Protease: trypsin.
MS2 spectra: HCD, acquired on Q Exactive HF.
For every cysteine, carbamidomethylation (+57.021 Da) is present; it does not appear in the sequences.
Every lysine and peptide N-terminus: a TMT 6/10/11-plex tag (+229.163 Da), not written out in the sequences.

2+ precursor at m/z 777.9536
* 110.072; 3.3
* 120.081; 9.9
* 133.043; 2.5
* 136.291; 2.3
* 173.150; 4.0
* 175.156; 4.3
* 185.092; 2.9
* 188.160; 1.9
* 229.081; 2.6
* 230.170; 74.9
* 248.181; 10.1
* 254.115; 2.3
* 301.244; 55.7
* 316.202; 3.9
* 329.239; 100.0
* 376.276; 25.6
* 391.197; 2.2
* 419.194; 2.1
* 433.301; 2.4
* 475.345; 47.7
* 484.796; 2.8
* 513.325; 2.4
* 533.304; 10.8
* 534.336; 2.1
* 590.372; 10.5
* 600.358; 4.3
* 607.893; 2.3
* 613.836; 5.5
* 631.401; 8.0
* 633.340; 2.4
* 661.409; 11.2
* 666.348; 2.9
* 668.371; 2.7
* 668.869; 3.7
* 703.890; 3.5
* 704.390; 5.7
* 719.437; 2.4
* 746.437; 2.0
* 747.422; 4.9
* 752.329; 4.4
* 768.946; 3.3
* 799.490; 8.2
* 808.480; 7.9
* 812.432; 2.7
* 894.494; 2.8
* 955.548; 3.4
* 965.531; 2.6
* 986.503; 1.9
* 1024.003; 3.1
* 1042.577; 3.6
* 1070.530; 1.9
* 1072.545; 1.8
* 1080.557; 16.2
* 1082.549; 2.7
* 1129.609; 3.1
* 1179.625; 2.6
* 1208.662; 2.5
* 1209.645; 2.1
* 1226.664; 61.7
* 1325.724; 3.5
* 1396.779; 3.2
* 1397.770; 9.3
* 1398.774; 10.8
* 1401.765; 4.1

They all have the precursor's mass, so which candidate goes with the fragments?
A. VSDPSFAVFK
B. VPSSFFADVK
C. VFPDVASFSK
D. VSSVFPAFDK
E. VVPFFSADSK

VPSSFFADVK, option B. Matched b and y ions by option: 5 for A, 18 for B, 5 for C, 5 for D and 5 for E.

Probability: 0.99
Peaks accounted for: 120.08 (immonium F), 185.09 (int(PS)), 230.17 (whole tag), 301.24 (a1), 329.24 (b1), 376.28 (y1), 419.19 (int(PSSF)), 475.35 (y2), 513.33 (b3), 590.37 (y3), 600.36 (b4), 613.84 (y9^2), 661.41 (y4), 747.42 (b5), 768.95 (p-H2O^2), 808.48 (y5), 894.49 (b6), 955.55 (y6), 965.53 (b7), 1042.58 (y7), 1080.56 (b8), 1129.61 (y8), 1179.63 (b9), 1208.66 (y9-H2O), 1209.65 (y9-NH3), 1226.66 (y9)